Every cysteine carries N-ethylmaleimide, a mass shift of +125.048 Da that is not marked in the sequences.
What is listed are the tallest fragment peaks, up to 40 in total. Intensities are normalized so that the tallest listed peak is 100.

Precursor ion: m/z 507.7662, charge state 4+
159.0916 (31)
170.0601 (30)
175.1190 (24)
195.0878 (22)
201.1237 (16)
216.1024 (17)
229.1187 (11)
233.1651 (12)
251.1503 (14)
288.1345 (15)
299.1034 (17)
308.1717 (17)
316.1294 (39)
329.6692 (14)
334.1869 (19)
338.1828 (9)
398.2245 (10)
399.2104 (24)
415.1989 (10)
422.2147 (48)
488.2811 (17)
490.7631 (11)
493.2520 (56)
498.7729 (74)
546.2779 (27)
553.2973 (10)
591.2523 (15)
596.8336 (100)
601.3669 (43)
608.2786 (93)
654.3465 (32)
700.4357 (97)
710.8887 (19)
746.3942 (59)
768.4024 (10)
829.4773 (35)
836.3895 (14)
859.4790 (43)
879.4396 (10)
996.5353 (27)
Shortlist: {"HGINADLDPVHLSIFSHR": 0.99}
Mods: none
Error: +1.0 ppm
Explained intensity: 66%
What each peak is: 175.1190 (y1), 195.0878 (b2), 201.1237 (internal LS), 229.1187 (internal DL), 251.1503 (internal HL), 308.1717 (b3), 334.1869 (internal PVH), 338.1828 (internal HLS), 398.2245 (y10+++), 399.2104 (y3), 422.2147 (b4), 493.2520 (b5), 498.7729 (y8++), 546.2779 (y4), 591.2523 (b6-NH3), 596.8336 (y10++), 608.2786 (b6), 654.3465 (y11++), 710.8887 (y12++), 746.3942 (y6), 768.4024 (y13++), 836.3895 (b8), 859.4790 (y7), 996.5353 (y8)
Likely co-fragmented peptide: WEVIDVVR, 2+, precursor 508.28. Ions: 316.1294 (b2), 415.1989 (b3), 488.2811 (y4), 601.3669 (y5), 700.4357 (y6), 829.4773 (y7)

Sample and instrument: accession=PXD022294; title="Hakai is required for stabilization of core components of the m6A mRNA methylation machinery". Species: Drosophila melanogaster. Sample details: strain: S2R+; material: cells; genotype: control knockdown (lacZ dsRNA). The sample was digested using trypsin. MS/MS on Q Exactive Plus, fragmentation by HCD.